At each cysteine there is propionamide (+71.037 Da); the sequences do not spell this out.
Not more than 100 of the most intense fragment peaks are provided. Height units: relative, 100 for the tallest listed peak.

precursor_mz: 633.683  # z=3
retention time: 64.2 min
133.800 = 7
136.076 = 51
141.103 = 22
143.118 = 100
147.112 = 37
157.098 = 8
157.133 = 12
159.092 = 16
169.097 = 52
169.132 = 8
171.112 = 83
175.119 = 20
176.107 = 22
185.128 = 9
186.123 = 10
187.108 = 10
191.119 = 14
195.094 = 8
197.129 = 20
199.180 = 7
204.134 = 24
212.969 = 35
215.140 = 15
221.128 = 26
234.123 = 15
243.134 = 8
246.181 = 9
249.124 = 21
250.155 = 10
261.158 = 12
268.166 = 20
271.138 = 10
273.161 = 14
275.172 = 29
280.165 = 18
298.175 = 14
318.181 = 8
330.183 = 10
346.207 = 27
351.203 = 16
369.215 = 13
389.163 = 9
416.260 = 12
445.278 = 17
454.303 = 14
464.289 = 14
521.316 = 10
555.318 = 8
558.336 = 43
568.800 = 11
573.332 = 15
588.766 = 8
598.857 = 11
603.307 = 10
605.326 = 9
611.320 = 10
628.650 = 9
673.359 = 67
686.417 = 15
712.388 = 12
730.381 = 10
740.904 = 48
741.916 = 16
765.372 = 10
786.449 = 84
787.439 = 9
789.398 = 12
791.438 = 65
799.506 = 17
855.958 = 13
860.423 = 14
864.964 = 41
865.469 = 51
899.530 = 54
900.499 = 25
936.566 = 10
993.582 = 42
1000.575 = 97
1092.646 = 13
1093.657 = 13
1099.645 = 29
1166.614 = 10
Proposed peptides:
#1 VAFTGSTE[+14.0157]VGHLIQVAAGK - 0.85
#2 another sequence or form - 0.15
Mods: methylation on E8 | Molecular formula: C85H139N23O26 | Share of listed intensity explained: 40% | Cleavages seen: 16 of 18 | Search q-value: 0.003 | Source protein: Aldehyde dehydrogenase, mitochondrial (ALDH2, P20000)
Fragment assignments: a2 at 143.12, y1 at 147.11, b2 at 171.11, y2-H2O at 186.12, y2-NH3 at 187.11, y2 at 204.13, y3 at 275.17, b3 at 318.18, y4 at 346.21, int. GSTE[+14.0157] at 389.16, y5 at 445.28, int. LIQV at 454.30, y6 at 573.33, y7 at 686.42, y14++ at 712.39, y15++ at 740.90, y16++ at 791.44, y8 at 799.51, y17-H2O++ at 855.96, y17++ at 864.96, y17++ M+1 at 865.47, y18++ at 900.50, y9 at 936.57, y10 at 993.58, y11 at 1092.65, y11 M+1 at 1093.66

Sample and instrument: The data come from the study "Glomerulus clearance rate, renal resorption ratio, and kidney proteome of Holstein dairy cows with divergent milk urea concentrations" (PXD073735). Biological source: Bos taurus. The sample: strain: German Holstein; material: kidney cortex and medulla; medium: total mixed ration, 15% crude protein. Digest: trypsin. Instrument for these spectra: Q Exactive HF.